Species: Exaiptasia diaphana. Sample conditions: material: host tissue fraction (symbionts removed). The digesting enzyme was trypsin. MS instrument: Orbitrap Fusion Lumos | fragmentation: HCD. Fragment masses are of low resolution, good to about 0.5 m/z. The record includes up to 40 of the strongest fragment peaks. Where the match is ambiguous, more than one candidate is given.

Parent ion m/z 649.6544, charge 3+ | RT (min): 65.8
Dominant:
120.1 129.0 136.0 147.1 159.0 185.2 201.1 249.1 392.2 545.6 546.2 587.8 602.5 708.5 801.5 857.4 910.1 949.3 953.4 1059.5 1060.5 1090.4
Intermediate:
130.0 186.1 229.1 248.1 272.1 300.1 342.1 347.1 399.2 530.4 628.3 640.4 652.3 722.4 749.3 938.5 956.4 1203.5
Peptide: AGGC(cam)WLVIHDNVYDVTK (99%)
Modifications: carbamidomethylation on C4
Molecular formula: C87H131N23O26S
Explained intensity: 52%
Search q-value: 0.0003
Order taken from the database: G3-C4, D10-D14
Interpreted peaks:
b2: 129.0
Y immonium: 136.0
y1: 147.1
W immonium: 159.0
y2: 248.1
y3: 347.1
y9²⁺: 545.6
y10²⁺: 602.5
y11²⁺: 652.3
y12²⁺: 708.5
y13²⁺: 801.5
b8: 857.4
y15²⁺: 910.1
y16²⁺: 938.5
y8: 953.4
y9: 1090.4
y10: 1203.5